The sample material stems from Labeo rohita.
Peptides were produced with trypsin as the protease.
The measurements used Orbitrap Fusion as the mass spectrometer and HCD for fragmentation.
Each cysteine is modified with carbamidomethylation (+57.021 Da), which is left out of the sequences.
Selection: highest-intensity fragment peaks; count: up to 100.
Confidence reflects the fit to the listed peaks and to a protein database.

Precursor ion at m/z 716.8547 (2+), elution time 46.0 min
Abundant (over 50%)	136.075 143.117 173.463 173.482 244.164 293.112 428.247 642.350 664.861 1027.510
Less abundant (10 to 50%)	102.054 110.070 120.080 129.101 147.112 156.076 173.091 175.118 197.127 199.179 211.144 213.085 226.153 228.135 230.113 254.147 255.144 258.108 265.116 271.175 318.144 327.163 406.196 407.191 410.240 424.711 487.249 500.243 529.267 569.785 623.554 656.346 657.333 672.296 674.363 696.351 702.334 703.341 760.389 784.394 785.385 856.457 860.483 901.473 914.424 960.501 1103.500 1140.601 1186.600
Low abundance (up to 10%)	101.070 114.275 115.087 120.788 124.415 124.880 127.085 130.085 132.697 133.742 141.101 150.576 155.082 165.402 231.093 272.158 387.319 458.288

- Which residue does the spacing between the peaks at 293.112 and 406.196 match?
  Here the gap is 113.084, a match for leucine or isoleucine (L/I) with its residue mass of 113.084.

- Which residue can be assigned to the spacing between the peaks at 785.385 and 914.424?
  They sit 129.039 apart, and that matches glutamate (E) (residue mass 129.043).

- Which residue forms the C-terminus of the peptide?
  The residue is arginine (R).

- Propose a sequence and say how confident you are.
  YEIIEQQPAGER, 0.99

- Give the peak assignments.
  {"b2": 293.112, "y9": 1027.510, "imm Y": 136.075, "y8": 914.424, "y5": 529.267, "y7": 785.385, "a2": 265.116, "b3": 406.196, "y10": 1140.601, "y6": 657.333, "y1": 175.118, "internal AGE": 258.108, "imm E": 102.054, "imm Q": 101.070}

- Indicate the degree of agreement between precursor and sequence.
  Referenced to the computed m/z of 716.8570, the error is -3.2 ppm.